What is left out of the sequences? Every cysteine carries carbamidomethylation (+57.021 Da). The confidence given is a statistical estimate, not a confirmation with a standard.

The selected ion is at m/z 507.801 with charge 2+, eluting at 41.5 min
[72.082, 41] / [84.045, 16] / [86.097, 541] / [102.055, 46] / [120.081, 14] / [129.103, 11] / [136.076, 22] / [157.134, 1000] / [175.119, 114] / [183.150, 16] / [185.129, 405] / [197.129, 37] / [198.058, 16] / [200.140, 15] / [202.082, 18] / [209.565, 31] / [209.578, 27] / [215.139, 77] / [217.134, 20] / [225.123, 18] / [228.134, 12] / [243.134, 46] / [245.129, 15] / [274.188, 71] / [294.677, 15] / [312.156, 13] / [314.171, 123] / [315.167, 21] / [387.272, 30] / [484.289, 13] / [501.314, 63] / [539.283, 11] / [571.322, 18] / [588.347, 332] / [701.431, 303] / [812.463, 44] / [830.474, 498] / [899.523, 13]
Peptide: AIELSNIVR (near certain)
Bonds covered: 7 of 8; Taxon: Synechocystis sp.; Order not shown by the fragments: A1-I2
Fragment assignments:
- y1, 175.12
- y2, 274.19
- y3, 387.27
- y4, 501.31
- y5, 588.35
- y5++, 294.68
- y6, 701.43
- y7, 830.47
- b2, 185.13
- b3, 314.17
- y4-NH3, 484.29
- y5-NH3, 571.32
- y7-H2O, 812.46
- a2, 157.13
- int(NI-CO), 200.14
- int(SN), 202.08
- int(IE-CO), 215.14
- int(IE-H2O), 225.12
- int(NI), 228.13
- int(IE), 243.13
- int(LSN), 315.17
- immonium V, 72.08
- immonium E-H2O, 84.05
- immonium L/I, 86.10
- immonium E, 102.06

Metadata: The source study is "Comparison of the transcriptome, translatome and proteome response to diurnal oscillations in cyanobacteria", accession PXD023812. Sample source (organism): Synechocystis sp. PCC 6803 substr. GT-I. Protease used: trypsin. The measurements used Q Exactive HF as the mass spectrometer and HCD for fragmentation.